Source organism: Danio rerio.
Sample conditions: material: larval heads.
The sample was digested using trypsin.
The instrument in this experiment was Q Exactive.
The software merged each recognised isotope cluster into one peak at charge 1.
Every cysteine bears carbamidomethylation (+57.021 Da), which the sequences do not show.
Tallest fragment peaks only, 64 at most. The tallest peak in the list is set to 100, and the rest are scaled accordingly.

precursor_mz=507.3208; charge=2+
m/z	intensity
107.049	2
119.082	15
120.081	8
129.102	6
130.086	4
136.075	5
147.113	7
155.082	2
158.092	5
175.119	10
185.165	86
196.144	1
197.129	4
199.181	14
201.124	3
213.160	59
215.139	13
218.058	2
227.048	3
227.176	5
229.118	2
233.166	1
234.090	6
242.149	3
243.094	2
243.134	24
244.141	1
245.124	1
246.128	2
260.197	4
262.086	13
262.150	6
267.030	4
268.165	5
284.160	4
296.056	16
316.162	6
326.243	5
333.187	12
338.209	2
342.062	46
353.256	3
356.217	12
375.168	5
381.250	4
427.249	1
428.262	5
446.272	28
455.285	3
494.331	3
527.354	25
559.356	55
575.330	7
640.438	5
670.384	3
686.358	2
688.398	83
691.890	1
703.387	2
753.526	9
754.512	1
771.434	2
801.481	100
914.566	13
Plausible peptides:
1. VLIEILASR	0.99
Mods: none
Chemical formula: C46H84N12O13
Matched intensity: 69%
Neutral mass: 1012.627 Da
Order taken from the database: none
Explained peaks:
107.049	2	?
119.082	15	?
120.081	8	?
129.102	6	?
130.086	4	?
136.075	5	?
147.113	7	?
155.082	2	?
158.092	5	y1-17
175.119	10	y1
185.165	86	a2
196.144	1	?
197.129	4	?
199.181	14	int(LI-28)
201.124	3	?
213.160	59	b2
215.139	13	int(IE-28)
218.058	2	?
227.048	3	?
227.176	5	int(LI)
229.118	2	?
233.166	1	?
234.090	6	?
242.149	3	?
243.094	2	?
243.134	24	int(IE)
244.141	1	y2-18
245.124	1	y2-17
246.128	2	?
260.197	4	?
262.086	13	?
262.150	6	y2
267.030	4	?
268.165	5	?
284.160	4	?
296.056	16	?
316.162	6	y3-17
326.243	5	b3
333.187	12	y3
338.209	2	int(LIE-18)
342.062	46	?
353.256	3	?
356.217	12	int(LIE)
375.168	5	?
381.250	4	?
427.249	1	?
428.262	5	y4-18
446.272	28	y4
455.285	3	b4
494.331	3	?
527.354	25	?
559.356	55	y5
575.330	7	?
640.438	5	?
670.384	3	y6-18
686.358	2	?
688.398	83	y6
691.890	1	?
703.387	2	?
753.526	9	?
754.512	1	?
771.434	2	?
801.481	100	y7
914.566	13	y8